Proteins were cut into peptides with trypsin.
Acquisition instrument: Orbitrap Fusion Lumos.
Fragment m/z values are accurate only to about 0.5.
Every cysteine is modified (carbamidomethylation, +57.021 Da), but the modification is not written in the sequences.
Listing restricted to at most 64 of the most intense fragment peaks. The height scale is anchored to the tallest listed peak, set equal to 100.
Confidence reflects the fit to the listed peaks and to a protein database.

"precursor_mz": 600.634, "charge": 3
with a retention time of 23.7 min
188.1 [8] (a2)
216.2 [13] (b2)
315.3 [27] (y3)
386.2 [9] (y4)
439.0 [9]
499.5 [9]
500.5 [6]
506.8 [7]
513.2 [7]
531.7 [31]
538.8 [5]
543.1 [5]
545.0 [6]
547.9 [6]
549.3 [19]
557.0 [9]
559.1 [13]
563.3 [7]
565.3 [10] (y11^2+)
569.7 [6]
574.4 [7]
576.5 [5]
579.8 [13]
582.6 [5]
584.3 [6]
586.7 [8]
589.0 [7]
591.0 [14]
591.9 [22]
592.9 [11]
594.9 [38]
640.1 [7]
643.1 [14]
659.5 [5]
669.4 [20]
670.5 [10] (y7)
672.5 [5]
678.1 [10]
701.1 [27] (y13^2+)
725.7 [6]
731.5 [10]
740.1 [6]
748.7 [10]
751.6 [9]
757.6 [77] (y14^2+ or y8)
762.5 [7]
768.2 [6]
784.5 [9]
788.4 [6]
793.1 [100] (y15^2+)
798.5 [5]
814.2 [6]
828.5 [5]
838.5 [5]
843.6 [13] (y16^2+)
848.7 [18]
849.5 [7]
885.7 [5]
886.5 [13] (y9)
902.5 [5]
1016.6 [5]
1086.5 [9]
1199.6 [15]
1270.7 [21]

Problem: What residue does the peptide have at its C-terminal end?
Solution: Lysine, i.e. K.

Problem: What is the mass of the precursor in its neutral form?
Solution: The m/z less the proton mass (1.00728), all multiplied by 3, is 1798.880 Da.

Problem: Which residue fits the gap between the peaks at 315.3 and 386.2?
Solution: The difference is 70.9, which corresponds to alanine (A), residue mass 71.0.

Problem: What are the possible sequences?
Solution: NTALDRNEESGNLAPAK
Match confidence: secure
Alternative assignments: none in contention

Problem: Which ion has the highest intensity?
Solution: Ion y15^2+ is the peak at m/z 793.1: the last 15 residues (ALDRNEESGNLAPAK), charge 2+.

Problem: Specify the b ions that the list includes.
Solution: b2.

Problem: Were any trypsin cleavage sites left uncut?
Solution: Number missed: 1, directly after R6.